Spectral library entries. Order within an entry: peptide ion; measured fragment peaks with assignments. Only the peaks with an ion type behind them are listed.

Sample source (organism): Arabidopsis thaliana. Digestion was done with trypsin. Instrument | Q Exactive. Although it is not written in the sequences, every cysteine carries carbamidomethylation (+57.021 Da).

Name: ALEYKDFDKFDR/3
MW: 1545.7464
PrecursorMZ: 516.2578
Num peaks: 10
437.217 23 y3
535.765 44 y8++
565.313 44 y4
617.301 80 y9++
672.815 86 y10-H2O++
681.820 69 y10++
738.361 12 y11++
827.409 31 y6
942.436 100 y7
1070.524 27 y8
How sure: very strong

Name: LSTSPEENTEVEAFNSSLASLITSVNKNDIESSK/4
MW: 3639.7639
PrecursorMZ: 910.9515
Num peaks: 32
389.204 5 b4
450.223 6 y4
470.188 5 int PEEN
563.309 7 y5
700.278 5 int PEENTE
792.376 9 y7
817.936 26 y15++
853.456 34 y16++
920.477 6 y8
953.516 42 y18++
959.446 5 b9
988.024 6 y19-H2O++
997.029 43 y19++
1034.517 24 y9
1045.533 29 y20-NH3++
1054.050 100 y20++
1070.480 11 b10-H2O
1088.476 39 b10
1119.073 24 y21-NH3++
1127.590 62 y21++
1133.582 14 y10
1154.596 15 y22-NH3++
1163.106 38 y22++
1187.555 9 b11
1220.614 21 y11
1227.629 27 y23++
1277.164 15 y24++
1321.668 67 y12
1387.631 11 b13
1434.753 21 y13
1634.866 40 y15
1705.887 15 y16
How sure: very strong